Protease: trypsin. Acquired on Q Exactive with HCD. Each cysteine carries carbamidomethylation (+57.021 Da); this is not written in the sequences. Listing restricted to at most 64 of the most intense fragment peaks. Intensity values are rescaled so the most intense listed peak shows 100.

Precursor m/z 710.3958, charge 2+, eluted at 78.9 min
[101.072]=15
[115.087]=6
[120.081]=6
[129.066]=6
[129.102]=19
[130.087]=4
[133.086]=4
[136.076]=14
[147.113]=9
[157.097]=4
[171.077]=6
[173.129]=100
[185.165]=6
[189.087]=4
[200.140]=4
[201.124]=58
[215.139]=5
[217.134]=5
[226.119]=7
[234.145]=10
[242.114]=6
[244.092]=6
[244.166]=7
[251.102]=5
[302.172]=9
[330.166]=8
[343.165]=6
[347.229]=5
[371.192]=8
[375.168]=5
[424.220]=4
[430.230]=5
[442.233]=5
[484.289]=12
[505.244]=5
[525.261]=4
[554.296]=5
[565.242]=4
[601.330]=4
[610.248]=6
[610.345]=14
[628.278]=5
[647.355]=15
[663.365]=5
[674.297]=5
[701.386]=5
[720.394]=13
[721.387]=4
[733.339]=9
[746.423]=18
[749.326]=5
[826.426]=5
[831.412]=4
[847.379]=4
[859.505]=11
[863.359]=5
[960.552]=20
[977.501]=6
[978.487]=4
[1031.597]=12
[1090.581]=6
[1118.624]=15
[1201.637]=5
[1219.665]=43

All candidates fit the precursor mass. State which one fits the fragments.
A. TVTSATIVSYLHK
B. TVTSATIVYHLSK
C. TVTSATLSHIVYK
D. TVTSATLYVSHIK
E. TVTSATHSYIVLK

Which one? B, TVTSATIVYHLSK.

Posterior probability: 99%
Peak annotations: 173.129 (a2); 201.124 (b2); 1219.665 (y11); 960.552 (y8); 129.102 (y1-H2O); 746.423 (y6); 1118.624 (y10); 647.355 (y5); 610.345 (y11^2+); 136.076 (immonium Y); 1031.597 (y9); 484.289 (y4); 859.505 (y7); 234.145 (y2); 147.113 (y1); 302.172 (b3); 371.192 (b4-H2O); 171.077 (int. TS-H2O); 215.139 (int. TI); 442.233 (b5-H2O); 347.229 (y3); 701.386 (p-H2O^2+); 189.087 (int. TS); 601.330 (y11-H2O^2+); 130.087 (y1-NH3)